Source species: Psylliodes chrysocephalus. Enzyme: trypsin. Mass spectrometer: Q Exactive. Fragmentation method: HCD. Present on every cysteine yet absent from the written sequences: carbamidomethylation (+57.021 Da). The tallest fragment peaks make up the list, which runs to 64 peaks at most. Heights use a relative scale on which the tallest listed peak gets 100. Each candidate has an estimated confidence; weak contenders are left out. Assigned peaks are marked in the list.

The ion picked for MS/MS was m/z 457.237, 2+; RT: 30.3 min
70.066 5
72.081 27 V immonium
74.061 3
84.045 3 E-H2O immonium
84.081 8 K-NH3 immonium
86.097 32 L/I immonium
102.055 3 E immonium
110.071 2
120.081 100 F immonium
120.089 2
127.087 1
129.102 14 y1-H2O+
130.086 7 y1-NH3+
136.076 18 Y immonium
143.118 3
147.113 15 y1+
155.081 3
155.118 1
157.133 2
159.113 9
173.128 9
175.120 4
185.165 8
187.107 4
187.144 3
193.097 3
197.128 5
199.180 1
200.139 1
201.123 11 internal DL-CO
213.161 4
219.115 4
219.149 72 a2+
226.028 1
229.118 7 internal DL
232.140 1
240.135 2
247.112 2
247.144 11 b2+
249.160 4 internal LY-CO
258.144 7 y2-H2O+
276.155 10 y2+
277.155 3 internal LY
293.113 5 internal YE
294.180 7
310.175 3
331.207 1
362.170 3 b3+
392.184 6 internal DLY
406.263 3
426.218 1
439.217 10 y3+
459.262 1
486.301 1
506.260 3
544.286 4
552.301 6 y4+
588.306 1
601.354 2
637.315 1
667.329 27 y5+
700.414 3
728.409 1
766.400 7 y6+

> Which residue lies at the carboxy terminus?
Lysine, written K.

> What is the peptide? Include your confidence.
FVDLYEK
Reliability: confident, 99%

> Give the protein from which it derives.
Uncharacterized protein (PSYICH_LOCUS7881, A0A9P0G9J8), residues 100 to 106.

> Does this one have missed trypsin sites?
There are none.